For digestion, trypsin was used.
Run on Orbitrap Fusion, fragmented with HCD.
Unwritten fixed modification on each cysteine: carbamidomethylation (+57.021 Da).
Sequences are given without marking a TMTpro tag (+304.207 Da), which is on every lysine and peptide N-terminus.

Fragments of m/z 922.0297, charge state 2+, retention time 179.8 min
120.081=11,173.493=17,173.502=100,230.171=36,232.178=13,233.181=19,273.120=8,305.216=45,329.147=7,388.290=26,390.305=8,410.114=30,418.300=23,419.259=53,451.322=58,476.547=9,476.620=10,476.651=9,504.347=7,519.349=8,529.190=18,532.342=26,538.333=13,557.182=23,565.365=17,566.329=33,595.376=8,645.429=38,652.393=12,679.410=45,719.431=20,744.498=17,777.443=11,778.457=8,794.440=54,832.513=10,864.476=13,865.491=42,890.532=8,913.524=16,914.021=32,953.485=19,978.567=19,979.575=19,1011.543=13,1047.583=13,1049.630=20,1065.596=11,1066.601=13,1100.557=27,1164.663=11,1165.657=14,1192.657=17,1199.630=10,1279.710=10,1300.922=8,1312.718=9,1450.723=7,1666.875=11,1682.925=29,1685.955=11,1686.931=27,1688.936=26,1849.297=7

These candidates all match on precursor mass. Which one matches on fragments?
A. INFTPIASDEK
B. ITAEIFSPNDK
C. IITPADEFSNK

Answer: B, ITAEIFSPNDK. Matches among the b and y ions: 5 for A, 10 for B and 4 for C.

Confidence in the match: 0.99
Explained peaks: immonium F (120.081), intact tag (305.216), a1 (390.305), b1 (418.300), y1 (451.322), b2 (519.349), b4 (719.431), y4 (777.443), b5 (832.513), y5 (864.476), precursor-NH3++ (913.524), precursor-NH3++ 13C (914.021), b6 (979.575), y6 (1011.543), b7 (1066.601)